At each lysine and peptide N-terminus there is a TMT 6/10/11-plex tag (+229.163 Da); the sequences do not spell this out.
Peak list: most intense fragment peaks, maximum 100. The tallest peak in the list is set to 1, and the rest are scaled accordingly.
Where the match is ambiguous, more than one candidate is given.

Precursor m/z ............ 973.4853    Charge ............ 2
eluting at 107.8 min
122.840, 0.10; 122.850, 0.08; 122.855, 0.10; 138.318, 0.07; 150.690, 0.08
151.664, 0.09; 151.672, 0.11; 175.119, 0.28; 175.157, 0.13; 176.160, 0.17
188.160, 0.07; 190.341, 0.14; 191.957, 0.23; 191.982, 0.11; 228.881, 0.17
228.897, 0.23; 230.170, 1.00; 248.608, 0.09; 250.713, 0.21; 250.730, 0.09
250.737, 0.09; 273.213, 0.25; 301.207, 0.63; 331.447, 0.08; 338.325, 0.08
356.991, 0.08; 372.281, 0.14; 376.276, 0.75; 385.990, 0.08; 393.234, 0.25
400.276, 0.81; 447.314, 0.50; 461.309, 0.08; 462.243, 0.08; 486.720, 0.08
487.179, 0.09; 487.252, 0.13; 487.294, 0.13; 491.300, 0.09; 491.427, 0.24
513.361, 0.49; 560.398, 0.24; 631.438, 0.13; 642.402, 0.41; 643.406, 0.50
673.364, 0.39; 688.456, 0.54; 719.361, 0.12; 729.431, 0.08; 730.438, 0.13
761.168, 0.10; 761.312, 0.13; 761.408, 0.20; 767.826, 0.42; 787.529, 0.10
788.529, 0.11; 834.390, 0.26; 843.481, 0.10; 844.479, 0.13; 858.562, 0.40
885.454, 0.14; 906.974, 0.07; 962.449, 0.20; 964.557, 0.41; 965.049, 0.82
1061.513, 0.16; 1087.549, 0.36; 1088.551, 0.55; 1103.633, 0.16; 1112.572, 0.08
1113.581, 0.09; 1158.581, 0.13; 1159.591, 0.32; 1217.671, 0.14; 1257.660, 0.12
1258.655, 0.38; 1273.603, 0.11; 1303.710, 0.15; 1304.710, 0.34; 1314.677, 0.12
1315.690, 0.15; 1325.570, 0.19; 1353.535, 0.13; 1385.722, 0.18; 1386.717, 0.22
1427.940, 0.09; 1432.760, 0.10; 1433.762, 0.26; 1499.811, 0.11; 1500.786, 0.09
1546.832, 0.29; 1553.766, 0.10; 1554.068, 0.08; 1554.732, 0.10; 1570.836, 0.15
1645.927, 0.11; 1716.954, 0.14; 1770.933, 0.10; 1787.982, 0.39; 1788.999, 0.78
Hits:
  YYYDQVPDGLVNDR, probability 90%
Modifications: only the fixed ones; Chemical formula: C85[13C]4H129N20[15N]O28; Calculated monoisotopic mass: 1944.9420 Da; Matched intensity: 15%; Cleavages seen: 8 of 13; Order not fixed by the main ion series: G9-D13
Identified fragments:
175.119: y1
230.170: intact tag
393.234: b1
673.364: y6
719.361: b3
834.390: b4
885.454: y8
962.449: b5
1061.513: b6
1112.572: y10
1113.581: y10+i
1158.581: b7
1273.603: b8
Further peaks fit a co-eluting peptide: AVLESNEDAVGALAK/2 at m/z 973.06, with y1 376.276, b2 400.276, y2 447.314, b3 513.361, y3 560.398, y4 631.438, b4 642.402, y5 688.456, y6 787.529, b6 843.481, y7 858.562, b8 1087.549, b10 1257.660, y11 1303.710, b11 1314.677, b12 1385.722, y12 1432.760

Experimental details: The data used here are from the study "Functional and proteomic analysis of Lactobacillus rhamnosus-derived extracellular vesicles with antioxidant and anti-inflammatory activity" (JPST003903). Origin (species): Lacticaseibacillus rhamnosus. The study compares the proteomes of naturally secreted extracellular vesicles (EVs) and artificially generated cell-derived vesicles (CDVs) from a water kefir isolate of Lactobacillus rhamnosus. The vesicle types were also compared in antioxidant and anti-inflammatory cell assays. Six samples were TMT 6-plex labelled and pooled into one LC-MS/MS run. Recorded for this sample: strain: BS-Pro-8 (KCTC 15876BP); material: bacterial vesicles (extracellular vesicles and cell-derived vesicles, pooled); method: TMT 6-plex, nano-LC C18, Orbitrap Exploris 480; tmt channels: extracellular vesicles and cell-derived vesicles. Cleaved with trypsin. MS2 fragmentation method: HCD.